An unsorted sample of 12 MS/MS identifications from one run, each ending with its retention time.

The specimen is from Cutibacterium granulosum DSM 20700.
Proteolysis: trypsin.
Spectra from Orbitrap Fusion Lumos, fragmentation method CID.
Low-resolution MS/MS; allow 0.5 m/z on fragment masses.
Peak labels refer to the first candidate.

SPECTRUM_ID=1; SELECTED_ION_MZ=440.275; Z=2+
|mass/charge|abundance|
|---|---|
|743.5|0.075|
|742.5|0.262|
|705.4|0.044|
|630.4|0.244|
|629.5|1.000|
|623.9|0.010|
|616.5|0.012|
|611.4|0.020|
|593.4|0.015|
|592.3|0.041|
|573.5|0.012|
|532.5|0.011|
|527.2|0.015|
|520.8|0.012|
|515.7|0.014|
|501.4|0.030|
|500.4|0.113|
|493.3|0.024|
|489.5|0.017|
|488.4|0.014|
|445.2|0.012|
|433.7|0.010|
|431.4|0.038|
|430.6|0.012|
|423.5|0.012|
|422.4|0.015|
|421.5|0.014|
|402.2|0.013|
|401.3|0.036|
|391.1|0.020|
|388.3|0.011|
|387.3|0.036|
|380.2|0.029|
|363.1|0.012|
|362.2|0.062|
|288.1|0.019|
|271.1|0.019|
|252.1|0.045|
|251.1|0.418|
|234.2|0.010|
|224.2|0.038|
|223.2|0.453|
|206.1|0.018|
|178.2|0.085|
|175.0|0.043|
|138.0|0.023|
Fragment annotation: 175.0 -> y1+ | 223.2 -> a2+ | 251.1 -> b2+ | 362.2 -> b3-H2O+ | 363.1 -> b3-H2O+ isotope | 380.2 -> b3+ | 387.3 -> y3+ | 388.3 -> y3+ isotope | 431.4 -> parent-H2O++ | 493.3 -> b4+ | 500.4 -> y4+ | 501.4 -> y4+ isotope | 592.3 -> b5+ | 593.4 -> b5+ isotope | 629.5 -> y5+ | 630.4 -> y5+ isotope | 705.4 -> b6+ | 742.5 -> y6+ | 743.5 -> y6+ isotope
Peptide: HIEIVIR
How sure: 99%
RT (min): 28.9

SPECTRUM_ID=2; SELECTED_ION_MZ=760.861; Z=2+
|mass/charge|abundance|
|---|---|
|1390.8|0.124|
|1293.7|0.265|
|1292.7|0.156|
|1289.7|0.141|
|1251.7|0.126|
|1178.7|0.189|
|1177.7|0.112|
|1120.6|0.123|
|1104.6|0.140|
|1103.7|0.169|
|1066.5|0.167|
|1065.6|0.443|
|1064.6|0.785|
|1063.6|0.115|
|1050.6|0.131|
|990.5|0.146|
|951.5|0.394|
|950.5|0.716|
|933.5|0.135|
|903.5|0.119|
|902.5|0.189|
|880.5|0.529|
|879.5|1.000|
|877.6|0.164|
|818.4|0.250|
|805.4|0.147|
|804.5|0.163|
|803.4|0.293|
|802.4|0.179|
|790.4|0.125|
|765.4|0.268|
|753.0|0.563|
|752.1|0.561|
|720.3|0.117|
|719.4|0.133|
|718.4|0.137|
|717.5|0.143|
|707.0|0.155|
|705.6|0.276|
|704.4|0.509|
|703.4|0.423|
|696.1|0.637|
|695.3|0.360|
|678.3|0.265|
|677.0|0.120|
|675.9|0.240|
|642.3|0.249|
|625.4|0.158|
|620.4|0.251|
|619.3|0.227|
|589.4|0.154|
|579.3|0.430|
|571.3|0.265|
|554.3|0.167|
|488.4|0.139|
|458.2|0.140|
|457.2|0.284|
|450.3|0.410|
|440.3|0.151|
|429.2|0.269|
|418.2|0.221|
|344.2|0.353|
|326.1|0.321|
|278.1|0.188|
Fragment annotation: 278.1 -> y2+ | 326.1 -> b3-H2O+ | 344.2 -> b3+ | 429.2 -> a4+ | 450.3 -> y4+ | 457.2 -> b4+ | 554.3 -> b5-NH3+ | 571.3 -> b5+ | 579.3 -> y5+ | 589.4 -> y11++ | 625.4 -> b6-NH3+ | 642.3 -> b6+ | 678.3 -> y6+ | 695.3 -> y13++ | 752.1 -> parent-H2O++ | 765.4 -> y7+ | 879.5 -> y8+ | 880.5 -> y8+ isotope | 933.5 -> y9-NH3+ | 950.5 -> y9+ | 951.5 -> y9+ isotope | 1064.6 -> y10+ | 1065.6 -> y10+ isotope | 1177.7 -> y11+ | 1292.7 -> y12+
Peptide: MPDLNANSVETAMK
How sure: 99%
RT (min): 48.7

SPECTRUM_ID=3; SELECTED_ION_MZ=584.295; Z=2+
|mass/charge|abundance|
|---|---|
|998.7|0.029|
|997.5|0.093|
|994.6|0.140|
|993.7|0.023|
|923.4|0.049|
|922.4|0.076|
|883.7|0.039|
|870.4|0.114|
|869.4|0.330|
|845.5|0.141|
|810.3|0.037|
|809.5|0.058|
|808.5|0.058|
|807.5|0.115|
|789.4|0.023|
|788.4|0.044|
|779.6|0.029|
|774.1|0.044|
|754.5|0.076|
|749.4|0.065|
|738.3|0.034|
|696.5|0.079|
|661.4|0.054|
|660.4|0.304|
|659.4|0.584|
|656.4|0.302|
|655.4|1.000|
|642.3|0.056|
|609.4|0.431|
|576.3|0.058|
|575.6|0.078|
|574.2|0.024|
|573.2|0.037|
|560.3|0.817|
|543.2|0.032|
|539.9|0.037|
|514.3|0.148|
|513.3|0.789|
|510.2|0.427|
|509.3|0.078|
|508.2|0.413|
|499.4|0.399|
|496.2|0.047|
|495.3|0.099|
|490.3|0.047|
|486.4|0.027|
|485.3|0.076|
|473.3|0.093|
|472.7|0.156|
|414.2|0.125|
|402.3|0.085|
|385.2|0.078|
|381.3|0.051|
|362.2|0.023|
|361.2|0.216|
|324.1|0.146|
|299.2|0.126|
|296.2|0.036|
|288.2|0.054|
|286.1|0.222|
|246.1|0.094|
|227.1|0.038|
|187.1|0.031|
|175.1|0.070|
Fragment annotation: 175.1 -> y1+ | 246.1 -> y2+ | 299.2 -> b3+ | 361.2 -> y3+ | 362.2 -> y3+ isotope | 414.2 -> b4+ | 495.3 -> b5-H2O+ | 499.4 -> y8++ | 508.2 -> y4+ | 509.3 -> y4+ isotope | 513.3 -> b5+ | 514.3 -> b5+ isotope | 642.3 -> b6-H2O+ | 655.4 -> y5+ | 656.4 -> y5+ isotope | 754.5 -> y6+ | 807.5 -> b7+ | 808.5 -> b7+ isotope | 869.4 -> y7+ | 870.4 -> y7+ isotope | 922.4 -> b8+ | 923.4 -> b8+ isotope | 997.5 -> y8+ | 998.7 -> y8+ isotope
Peptide: GIQDVFFDAR
How sure: 99%
RT (min): 60.3

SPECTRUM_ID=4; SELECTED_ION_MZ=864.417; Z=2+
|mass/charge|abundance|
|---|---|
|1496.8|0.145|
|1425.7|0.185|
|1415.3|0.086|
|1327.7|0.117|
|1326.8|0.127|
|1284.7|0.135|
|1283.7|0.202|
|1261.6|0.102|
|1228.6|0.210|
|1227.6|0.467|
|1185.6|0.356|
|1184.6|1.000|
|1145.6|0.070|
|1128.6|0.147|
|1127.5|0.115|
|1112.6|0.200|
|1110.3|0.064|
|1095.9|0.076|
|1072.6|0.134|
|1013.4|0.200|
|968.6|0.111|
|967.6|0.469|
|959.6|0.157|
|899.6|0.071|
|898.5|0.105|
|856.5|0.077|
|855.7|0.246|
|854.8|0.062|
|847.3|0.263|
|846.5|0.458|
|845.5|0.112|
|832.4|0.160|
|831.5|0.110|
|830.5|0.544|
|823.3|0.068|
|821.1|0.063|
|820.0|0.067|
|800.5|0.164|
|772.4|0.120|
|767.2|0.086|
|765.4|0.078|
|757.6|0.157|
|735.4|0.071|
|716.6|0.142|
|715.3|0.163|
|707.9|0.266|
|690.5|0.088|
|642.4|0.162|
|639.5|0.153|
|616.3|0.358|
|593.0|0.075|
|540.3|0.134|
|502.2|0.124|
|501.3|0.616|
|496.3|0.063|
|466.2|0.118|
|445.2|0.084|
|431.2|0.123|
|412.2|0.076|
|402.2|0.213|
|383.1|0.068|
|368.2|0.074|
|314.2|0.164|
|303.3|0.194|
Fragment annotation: 303.3 -> y3+ | 314.2 -> b3+ | 402.2 -> y4+ | 445.2 -> b4+ | 501.3 -> y5+ | 502.2 -> y5+ isotope | 593.0 -> y11++ | 616.3 -> y6+ | 642.4 -> y12++ | 707.9 -> y13++ | 715.3 -> y7+ | 772.4 -> y14++ | 830.5 -> y8+ | 831.5 -> y8+ isotope | 855.7 -> parent-H2O++ | 898.5 -> b8+ | 899.6 -> b8+ isotope | 967.6 -> y9+ | 968.6 -> y9+ isotope | 1013.4 -> b9+ | 1112.6 -> b10+ | 1127.5 -> y10+ | 1184.6 -> y11+ | 1185.6 -> y11+ isotope | 1227.6 -> b11+ | 1228.6 -> b11+ isotope | 1283.7 -> y12+ | 1284.7 -> y12+ isotope | 1326.8 -> b12+ | 1327.7 -> b12+ isotope | 1425.7 -> b13+ | 1496.8 -> b14+
Peptide: IAEMVGC[Carbamidomethyl]HDVDVVAGR
How sure: 99%
RT (min): 37.7

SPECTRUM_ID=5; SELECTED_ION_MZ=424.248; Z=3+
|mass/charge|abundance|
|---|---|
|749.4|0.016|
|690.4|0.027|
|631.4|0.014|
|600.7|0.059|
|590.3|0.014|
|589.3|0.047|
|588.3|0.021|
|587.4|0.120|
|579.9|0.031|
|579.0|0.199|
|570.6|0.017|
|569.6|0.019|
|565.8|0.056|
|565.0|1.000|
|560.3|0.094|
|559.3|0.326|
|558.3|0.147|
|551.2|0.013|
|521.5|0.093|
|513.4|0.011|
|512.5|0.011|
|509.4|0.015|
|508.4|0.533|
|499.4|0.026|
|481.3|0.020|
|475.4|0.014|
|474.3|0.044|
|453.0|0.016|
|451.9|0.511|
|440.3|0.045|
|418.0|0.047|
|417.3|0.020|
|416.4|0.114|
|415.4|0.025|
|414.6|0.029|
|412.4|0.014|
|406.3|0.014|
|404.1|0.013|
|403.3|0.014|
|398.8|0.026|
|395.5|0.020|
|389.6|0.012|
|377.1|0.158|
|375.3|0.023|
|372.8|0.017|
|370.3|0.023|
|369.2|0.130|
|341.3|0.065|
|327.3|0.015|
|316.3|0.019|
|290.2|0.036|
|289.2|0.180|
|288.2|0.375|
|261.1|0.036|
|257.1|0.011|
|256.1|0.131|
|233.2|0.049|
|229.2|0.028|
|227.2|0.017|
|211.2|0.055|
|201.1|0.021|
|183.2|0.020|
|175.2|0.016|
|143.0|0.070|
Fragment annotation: 143.0 -> b2+ | 256.1 -> b3+ | 341.3 -> a4+ | 369.2 -> b4+ | 370.3 -> b4+ isotope | 377.1 -> y10+++ | 416.4 -> y7++ | 440.3 -> b5+ | 451.9 -> y8++ | 508.4 -> y9++ | 560.3 -> y4+ | 565.0 -> y10++
Peptide: AALLASLAFHTR
How sure: 99%
RT (min): 51.6

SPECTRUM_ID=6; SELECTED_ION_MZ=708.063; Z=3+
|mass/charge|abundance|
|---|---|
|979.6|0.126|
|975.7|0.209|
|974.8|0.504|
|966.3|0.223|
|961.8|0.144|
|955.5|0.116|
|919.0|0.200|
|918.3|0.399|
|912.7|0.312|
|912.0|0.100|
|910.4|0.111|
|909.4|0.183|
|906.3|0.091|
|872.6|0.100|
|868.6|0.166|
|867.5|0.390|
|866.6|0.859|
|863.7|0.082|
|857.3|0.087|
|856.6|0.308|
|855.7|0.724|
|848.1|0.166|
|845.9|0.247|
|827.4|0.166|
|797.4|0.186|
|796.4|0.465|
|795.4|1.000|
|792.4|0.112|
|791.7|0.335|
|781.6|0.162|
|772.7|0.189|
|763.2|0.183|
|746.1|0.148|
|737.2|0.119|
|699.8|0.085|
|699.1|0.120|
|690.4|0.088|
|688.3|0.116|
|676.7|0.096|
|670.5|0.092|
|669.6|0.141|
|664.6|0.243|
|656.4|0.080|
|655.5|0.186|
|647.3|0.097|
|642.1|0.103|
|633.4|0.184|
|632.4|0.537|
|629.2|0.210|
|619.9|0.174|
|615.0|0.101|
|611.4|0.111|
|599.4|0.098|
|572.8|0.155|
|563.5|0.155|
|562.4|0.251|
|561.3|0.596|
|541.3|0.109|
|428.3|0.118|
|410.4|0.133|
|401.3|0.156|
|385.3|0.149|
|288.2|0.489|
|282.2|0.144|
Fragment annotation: 288.2 -> y2+ | 401.3 -> y3+ | 428.3 -> b4+ | 541.3 -> b5+ | 561.3 -> y4+ | 562.4 -> y4+ isotope | 632.4 -> y5+ | 633.4 -> y5+ isotope | 655.5 -> y12++ or b15-H2O++ | 664.6 -> b15++ | 699.1 -> y13++ | 746.1 -> b16++ | 763.2 -> y15++ | 781.6 -> b17++ | 791.7 -> y16++ | 795.4 -> y6+ | 796.4 -> y6+ isotope | 848.1 -> y17++ | 866.6 -> y7+ | 867.5 -> y7+ isotope | 912.7 -> b10+ | 918.3 -> b19++ | 974.8 -> b20++ | 979.6 -> y8+
Peptide: KISVIGAGSVGSSLAYAC[Carbamidomethyl]LIR
How sure: 99%
RT (min): 60.4

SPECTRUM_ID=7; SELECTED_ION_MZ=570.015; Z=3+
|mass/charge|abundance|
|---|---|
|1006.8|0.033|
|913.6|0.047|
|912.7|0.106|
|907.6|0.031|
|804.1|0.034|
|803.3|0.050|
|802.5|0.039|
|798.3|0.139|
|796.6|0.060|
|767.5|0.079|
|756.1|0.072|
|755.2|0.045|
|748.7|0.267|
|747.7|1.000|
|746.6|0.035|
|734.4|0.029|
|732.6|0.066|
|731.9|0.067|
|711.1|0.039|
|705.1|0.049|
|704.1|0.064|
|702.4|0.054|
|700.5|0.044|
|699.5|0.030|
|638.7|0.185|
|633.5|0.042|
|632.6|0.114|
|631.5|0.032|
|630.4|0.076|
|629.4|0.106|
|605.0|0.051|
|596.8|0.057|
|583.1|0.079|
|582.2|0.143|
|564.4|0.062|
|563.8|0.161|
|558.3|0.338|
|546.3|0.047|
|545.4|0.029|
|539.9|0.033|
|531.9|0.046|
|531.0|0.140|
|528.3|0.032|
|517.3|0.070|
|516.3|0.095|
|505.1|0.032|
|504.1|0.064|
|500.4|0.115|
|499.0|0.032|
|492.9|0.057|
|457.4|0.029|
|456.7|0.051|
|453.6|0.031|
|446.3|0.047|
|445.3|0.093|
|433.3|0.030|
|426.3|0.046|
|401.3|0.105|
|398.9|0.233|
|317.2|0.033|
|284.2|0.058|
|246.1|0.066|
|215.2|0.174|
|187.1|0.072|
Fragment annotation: 187.1 -> a2+ | 215.2 -> b2+ | 284.2 -> b3-H2O+ | 398.9 -> y7++ | 401.3 -> y3+ | 433.3 -> b4+ | 500.4 -> y4+ | 504.1 -> y9++ | 546.3 -> b5+ | 582.2 -> y10++ | 605.0 -> b11++ | 638.7 -> y11++ | 699.5 -> y6+ | 702.4 -> b6+ | 704.1 -> y12++ | 711.1 -> b13++ | 747.7 -> y13++ | 767.5 -> b14++ | 796.6 -> y7+ | 798.3 -> y14++ | 912.7 -> b8+ | 913.6 -> b8+ isotope
Peptide: LTSMLRPLPQAVLLR
How sure: 99%
RT (min): 56.5

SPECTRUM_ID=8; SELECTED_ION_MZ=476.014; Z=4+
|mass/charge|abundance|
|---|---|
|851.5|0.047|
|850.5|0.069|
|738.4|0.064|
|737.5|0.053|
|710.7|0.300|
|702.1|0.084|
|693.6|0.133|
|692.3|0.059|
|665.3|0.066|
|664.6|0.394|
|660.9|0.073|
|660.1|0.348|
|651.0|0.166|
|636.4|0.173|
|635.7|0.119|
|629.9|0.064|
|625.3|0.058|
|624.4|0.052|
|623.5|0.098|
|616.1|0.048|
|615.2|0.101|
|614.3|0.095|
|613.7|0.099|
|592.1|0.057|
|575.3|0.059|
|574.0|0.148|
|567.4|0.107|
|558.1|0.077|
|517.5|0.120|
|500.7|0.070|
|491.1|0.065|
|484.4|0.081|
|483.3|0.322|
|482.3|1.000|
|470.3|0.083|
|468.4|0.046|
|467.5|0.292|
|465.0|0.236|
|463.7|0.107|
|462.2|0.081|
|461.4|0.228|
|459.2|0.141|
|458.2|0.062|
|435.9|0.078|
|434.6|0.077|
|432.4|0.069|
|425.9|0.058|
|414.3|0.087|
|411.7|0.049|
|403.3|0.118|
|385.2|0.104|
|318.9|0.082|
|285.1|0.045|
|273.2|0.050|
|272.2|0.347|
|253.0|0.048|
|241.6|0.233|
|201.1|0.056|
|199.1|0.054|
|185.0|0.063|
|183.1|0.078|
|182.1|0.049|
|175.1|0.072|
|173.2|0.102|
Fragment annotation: 175.1 -> y1+ | 241.6 -> y4++ | 272.2 -> y2+ | 385.2 -> y3+ | 458.2 -> b4+ | 482.3 -> y4+ | 483.3 -> y4+ isotope | 517.5 -> b9++ | 574.0 -> b10++ | 636.4 -> y6-H2O+ | 651.0 -> b12-H2O++ | 660.1 -> b12++ | 692.3 -> b6+ | 710.7 -> b13++ | 737.5 -> y7-H2O+ | 738.4 -> y7-NH3+
Peptide: DDARPHELVLTATPIPR
How sure: 99%
RT (min): 42.4

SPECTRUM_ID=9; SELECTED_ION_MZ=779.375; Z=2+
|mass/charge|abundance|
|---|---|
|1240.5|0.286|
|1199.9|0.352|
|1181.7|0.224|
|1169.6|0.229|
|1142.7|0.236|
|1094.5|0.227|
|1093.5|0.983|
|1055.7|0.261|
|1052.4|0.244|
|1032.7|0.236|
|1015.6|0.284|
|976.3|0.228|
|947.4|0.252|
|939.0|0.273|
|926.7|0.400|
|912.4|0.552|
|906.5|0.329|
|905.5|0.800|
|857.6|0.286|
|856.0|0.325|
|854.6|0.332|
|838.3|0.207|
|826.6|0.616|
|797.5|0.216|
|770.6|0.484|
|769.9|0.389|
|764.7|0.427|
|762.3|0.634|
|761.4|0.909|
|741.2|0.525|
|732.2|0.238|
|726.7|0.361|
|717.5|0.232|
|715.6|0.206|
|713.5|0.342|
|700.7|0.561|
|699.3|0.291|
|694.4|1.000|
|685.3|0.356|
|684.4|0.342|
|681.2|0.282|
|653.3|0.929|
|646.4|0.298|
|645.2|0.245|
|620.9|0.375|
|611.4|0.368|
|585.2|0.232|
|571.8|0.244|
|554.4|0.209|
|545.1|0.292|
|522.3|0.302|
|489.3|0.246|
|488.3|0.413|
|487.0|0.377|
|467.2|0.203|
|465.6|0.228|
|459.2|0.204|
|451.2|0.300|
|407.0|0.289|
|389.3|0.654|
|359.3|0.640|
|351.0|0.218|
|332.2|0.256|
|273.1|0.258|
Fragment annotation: 332.2 -> y3+ | 389.3 -> y4+ | 488.3 -> y5+ | 522.3 -> b5+ | 620.9 -> y13++ | 646.4 -> y7+ | 653.3 -> b6+ | 694.4 -> y14++ | 761.4 -> y8+ | 770.6 -> parent-H2O++ | 905.5 -> y10+ | 906.5 -> y10+ isotope | 912.4 -> b9+ | 1052.4 -> b11-H2O+ | 1093.5 -> y12+ | 1094.5 -> y12+ isotope | 1169.6 -> b12+ | 1240.5 -> y13+
Peptide: AVFFGMGSDGTVGANK
How sure: 99%
RT (min): 87.6

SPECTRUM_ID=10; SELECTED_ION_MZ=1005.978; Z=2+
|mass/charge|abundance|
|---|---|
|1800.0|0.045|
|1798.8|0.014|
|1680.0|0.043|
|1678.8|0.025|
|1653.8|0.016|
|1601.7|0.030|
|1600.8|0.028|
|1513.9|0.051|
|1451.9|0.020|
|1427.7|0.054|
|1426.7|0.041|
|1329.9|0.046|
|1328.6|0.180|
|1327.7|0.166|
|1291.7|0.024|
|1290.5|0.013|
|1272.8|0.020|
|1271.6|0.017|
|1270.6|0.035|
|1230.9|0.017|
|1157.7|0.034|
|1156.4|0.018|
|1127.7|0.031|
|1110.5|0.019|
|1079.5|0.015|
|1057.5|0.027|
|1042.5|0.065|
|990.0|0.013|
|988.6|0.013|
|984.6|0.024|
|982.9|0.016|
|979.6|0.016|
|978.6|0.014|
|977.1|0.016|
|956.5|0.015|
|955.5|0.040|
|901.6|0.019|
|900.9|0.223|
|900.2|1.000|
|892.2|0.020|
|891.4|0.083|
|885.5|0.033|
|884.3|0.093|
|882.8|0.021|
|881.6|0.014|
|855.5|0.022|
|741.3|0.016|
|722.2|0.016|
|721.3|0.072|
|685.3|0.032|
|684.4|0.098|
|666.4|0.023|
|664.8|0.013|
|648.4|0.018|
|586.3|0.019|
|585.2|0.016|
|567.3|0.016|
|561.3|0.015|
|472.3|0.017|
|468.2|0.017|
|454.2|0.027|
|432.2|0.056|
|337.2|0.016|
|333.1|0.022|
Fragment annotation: 333.1 -> y3+ | 432.2 -> y4+ | 561.3 -> y5+ | 666.4 -> b7-H2O+ | 684.4 -> b7+ | 685.3 -> b7+ isotope | 721.3 -> y6+ | 722.2 -> y6+ isotope | 855.5 -> b9+ | 884.3 -> y7+ | 885.5 -> y7+ isotope | 900.2 -> y17++ | 955.5 -> y8+ | 956.5 -> y8+ isotope | 1042.5 -> y9+ | 1127.7 -> b12+ | 1270.6 -> y11+ | 1271.6 -> y11+ isotope | 1327.7 -> y12+ | 1426.7 -> y13+ | 1513.9 -> y14+ | 1600.8 -> y15+ | 1601.7 -> y15+ isotope | 1678.8 -> b16+
Peptide: IVPTSSVGNNSAYC[Carbamidomethyl]EVADK
How sure: 99%
RT (min): 36.9

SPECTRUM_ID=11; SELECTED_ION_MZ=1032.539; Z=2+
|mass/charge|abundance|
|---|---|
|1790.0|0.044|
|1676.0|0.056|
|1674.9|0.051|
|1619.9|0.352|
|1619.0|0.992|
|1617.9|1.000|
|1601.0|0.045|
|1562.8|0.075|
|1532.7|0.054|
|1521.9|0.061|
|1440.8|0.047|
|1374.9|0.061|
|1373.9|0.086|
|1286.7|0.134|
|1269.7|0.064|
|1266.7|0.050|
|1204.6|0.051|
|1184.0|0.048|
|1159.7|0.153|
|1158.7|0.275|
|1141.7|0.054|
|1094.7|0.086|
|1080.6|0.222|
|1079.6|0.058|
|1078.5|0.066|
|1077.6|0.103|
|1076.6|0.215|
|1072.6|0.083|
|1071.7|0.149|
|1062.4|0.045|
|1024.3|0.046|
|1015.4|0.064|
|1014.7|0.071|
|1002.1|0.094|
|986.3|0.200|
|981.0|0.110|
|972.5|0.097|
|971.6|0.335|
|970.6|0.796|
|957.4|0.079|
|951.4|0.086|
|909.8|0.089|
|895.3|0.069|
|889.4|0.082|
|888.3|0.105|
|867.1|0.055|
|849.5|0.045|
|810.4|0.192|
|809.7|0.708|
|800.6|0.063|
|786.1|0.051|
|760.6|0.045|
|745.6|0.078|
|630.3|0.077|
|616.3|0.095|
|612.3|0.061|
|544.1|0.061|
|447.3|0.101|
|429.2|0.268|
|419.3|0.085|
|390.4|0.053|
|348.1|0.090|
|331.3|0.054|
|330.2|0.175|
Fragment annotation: 330.2 -> b3-H2O+ | 348.1 -> b3+ | 390.4 -> y4+ | 419.3 -> a4+ | 429.2 -> b4-H2O+ | 447.3 -> b4+ | 616.3 -> y6+ | 745.6 -> y7+ | 760.6 -> b7-H2O+ | 800.6 -> y16-H2O++ | 809.7 -> y16++ | 909.8 -> y18++ | 970.6 -> y10+ | 971.6 -> y10+ isotope | 1071.7 -> y11+ | 1072.6 -> y11+ isotope | 1076.6 -> b10-H2O+ | 1094.7 -> b10+ | 1141.7 -> y12-NH3+ | 1158.7 -> y12+ | 1159.7 -> y12+ isotope | 1269.7 -> y13-NH3+ | 1286.7 -> y13+ | 1373.9 -> y14+ | 1374.9 -> y14+ isotope | 1601.0 -> y16-NH3+ | 1617.9 -> y16+ | 1619.0 -> y16+ isotope | 1674.9 -> b16+ | 1676.0 -> b16+ isotope | 1790.0 -> b17+
Peptide: FVTVPFSQSTPGAELIDGAK
How sure: 99%
RT (min): 65.9

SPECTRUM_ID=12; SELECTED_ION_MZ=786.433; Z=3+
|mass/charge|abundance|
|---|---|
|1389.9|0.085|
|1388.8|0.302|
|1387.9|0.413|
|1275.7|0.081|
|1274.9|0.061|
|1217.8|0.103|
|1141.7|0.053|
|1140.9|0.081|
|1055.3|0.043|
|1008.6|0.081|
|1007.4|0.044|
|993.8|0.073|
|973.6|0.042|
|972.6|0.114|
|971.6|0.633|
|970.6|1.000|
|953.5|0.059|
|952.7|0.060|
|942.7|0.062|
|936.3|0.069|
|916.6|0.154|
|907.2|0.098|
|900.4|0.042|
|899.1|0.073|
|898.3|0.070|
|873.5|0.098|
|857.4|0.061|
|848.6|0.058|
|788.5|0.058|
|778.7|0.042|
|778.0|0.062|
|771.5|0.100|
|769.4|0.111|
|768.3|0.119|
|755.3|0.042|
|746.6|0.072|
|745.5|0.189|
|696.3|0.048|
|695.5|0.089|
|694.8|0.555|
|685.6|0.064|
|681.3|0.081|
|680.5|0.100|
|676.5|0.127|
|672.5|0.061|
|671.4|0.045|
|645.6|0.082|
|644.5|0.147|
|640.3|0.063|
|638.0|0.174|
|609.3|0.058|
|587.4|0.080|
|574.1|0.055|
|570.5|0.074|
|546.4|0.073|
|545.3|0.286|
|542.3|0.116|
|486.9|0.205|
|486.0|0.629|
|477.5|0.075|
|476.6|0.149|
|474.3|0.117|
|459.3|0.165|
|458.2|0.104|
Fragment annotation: 458.2 -> b5+ | 474.3 -> y4+ | 486.0 -> y9++ | 545.3 -> y5+ | 546.4 -> y5+ isotope | 609.3 -> b12++ | 638.0 -> b13++ | 644.5 -> y6+ | 645.6 -> y6+ isotope | 685.6 -> b14-H2O++ | 694.8 -> b14++ | 745.5 -> y7+ | 746.6 -> y7+ isotope | 848.6 -> b17-H2O++ | 857.4 -> b17++ | 873.5 -> y8+ | 907.2 -> b18++ | 942.7 -> b19++ | 952.7 -> y9-H2O+ | 970.6 -> y9+ | 971.6 -> y9+ isotope | 1007.4 -> b10+ | 1140.9 -> y11+ | 1141.7 -> y11+ isotope | 1217.8 -> b12+ | 1274.9 -> b13+ | 1387.9 -> b14+ | 1388.8 -> b14+ isotope
Peptide: ADAISTHPVDPIGLPQTVATVVR
How sure: 99%
RT (min): 60.0